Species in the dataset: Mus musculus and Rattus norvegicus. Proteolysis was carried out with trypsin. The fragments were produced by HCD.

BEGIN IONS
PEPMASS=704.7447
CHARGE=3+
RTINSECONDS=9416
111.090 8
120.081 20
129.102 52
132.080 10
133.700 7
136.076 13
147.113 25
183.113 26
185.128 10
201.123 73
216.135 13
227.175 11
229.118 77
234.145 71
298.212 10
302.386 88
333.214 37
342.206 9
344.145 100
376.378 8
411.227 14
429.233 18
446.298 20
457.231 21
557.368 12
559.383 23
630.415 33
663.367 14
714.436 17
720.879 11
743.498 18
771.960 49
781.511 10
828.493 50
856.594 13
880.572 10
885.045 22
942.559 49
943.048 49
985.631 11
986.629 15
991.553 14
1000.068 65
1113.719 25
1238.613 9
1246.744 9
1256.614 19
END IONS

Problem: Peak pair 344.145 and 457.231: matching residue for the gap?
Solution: The observed gap, 113.086, agrees with the residue mass of leucine or isoleucine (L/I), 113.084.

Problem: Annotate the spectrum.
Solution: 147.113 y1 +K, 234.145 y2 +S, 333.214 y3 +V, 446.298 y4 +L, 559.383 y5 +L, 630.415 y6 +A, 743.498 y7 +I, 856.594 y8 +I, 985.631 y9 +E, 1113.719 y10 +K, 557.368 y10(2+), 714.436 y13(2+) +NTV, 771.960 y14(2+) +D, 828.493 y15(2+) +I, 885.045 y16(2+) +L, 942.559 y17(2+) +D, 1000.068 y18(2+) +D, 229.118 b2 +ID, 344.145 b3 +D, 457.231 b4 +L, 129.102 y1-H2O, 216.135 y2-H2O, 991.553 y18-NH3(2+), 1238.613 b11-H2O, 201.123 a2, 429.233 a4, 185.128 internal IA, 227.175 internal LI, 298.212 internal IIA, 342.206 internal DLI, 943.048 y17(2+) M+1

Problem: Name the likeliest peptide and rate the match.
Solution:
1. IDDLIDNTVKEIIALLVSK: firm

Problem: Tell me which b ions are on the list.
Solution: b2, b3 and b4.